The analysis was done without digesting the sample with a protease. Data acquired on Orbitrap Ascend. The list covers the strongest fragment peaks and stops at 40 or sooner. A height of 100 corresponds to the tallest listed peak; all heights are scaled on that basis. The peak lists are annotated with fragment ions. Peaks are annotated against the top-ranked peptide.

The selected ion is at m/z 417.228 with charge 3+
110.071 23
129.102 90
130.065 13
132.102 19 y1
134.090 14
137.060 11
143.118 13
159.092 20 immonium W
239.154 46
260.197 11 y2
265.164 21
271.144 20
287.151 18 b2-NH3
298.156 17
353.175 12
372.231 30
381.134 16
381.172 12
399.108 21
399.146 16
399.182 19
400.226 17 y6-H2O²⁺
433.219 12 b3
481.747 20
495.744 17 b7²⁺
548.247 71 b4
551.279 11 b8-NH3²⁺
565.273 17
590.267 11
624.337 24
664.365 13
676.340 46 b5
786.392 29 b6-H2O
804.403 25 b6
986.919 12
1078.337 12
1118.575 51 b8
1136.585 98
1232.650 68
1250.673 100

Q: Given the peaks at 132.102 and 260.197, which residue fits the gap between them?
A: Here the gap is 128.095, a match for lysine (K) with its residue mass of 128.095.

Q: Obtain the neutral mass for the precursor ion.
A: Applying (m/z − 1.00728) × 3 yields 1248.662 Da.

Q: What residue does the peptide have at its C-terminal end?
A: Residue: leucine or isoleucine (L/I).

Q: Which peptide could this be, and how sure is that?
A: FREDKQWKL, confident, 99%

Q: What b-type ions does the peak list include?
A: b3, b4, b5, b6, b7 and b8.